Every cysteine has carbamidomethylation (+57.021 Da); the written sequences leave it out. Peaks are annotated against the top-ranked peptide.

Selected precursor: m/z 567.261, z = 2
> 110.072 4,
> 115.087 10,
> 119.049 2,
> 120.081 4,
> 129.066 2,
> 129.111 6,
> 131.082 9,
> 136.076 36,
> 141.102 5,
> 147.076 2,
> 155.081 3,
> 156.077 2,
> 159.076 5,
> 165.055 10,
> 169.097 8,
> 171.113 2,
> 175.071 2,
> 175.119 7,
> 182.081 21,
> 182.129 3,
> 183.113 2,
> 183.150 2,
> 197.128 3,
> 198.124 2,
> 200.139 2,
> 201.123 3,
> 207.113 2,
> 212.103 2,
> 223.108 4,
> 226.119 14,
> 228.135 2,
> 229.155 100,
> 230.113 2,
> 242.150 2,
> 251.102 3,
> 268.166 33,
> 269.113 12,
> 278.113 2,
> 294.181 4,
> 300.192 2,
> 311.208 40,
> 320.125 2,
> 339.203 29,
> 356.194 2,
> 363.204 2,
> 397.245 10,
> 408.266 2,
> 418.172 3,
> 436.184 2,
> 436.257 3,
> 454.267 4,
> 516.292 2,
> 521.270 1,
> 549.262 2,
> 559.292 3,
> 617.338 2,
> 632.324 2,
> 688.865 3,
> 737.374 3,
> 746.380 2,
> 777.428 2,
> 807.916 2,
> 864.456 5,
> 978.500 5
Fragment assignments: 182.081 = y1; 269.113 = y2; 159.076 = b2; 436.184 = b5; 549.262 = b6; 251.102 = y2-H2O; 418.172 = b5-H2O; 131.082 = a2; 521.270 = a6; 136.076 = imm Y
Possible peptides:
#1 SAYGGLQTSSY - 85%
Bond coverage: 5 of 10
Protein match: Neurofilament light polypeptide (NEFL, P07196)
Position in protein: 422-432
Protein's organism: Homo sapiens
Residues the ladder does not order: S1-A2, Y3-G5, Q7-S9

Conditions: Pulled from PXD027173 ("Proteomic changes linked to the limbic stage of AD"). Source organism: Homo sapiens. Postmortem brain regions affected in the limbic stage of Alzheimer's disease (Braak III-IV) were compared with control brains by global proteomics, acetylation stoichiometry and phosphoproteomics. The regions are total hippocampus, CA1, entorhinal cortex and perirhinal cortex. Only 7 runs are deposited here, all from Alzheimer's disease tissue, mostly phosphoproteome runs. Recorded for this sample: material: brain tissue, entorhinal cortex; clinical group: Alzheimer's disease (Braak stage III-IV); extract: NAS-d3 chemical acetylation, unenriched peptides (global proteome and acetylome). The protease used was trypsin. Note that the data were acquired on Q Exactive HF with HCD fragmentation.